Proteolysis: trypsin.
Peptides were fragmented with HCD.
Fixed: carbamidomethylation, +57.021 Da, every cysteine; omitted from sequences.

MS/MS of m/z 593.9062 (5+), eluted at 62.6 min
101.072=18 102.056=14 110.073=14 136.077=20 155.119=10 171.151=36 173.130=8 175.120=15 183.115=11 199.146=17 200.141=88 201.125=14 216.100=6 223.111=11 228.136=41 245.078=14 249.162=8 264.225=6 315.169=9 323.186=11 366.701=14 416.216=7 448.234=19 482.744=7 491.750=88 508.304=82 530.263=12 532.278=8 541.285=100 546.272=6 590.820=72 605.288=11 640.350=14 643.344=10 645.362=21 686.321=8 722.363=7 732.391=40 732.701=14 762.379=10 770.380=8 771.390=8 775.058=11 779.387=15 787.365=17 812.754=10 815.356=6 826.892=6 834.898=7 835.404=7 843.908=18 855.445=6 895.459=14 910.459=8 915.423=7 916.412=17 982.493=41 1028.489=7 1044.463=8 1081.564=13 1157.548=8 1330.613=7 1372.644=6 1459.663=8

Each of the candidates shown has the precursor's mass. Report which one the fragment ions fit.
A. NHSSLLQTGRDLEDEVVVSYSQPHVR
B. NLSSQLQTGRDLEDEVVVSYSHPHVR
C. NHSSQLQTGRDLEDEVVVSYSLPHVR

Best fit: B

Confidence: secure
Identified fragments:
mz,ion
541.29,y(9)^2+
200.14,a(2)
491.75,y(8)^2+
508.30,y(4)
590.82,y(10)^2+
228.14,b(2)
982.49,y(8)
732.39,y(6)
171.15,internal-VV-CO
645.36,y(5)
136.08,imm Y
448.23,y(7)^2+
101.07,imm Q
843.91,b(15)^2+
199.15,internal-VV
175.12,y(1)
779.39,b(14)^2+
102.06,imm E
110.07,imm H
245.08,internal-ED
201.13,internal-LS
640.35,y(11)^2+
366.70,y(6)^2+
895.46,y(7)
1081.56,y(9)
530.26,b(5)
183.12,internal-LS-H2O
323.19,y(5)^2+
775.06,y(20)^3+
812.75,y(21)^3+
643.34,b(6)
315.17,b(3)
173.13,internal-LS-CO
770.38,b(14)-H2O^2+
532.28,y(9)-H2O^2+
416.22,internal-LSSQ
835.40,b(15)-H2O^2+ isotope
482.74,y(8)-H2O^2+
834.90,b(15)-H2O^2+
855.45,y(22)^3+
216.10,internal-SQ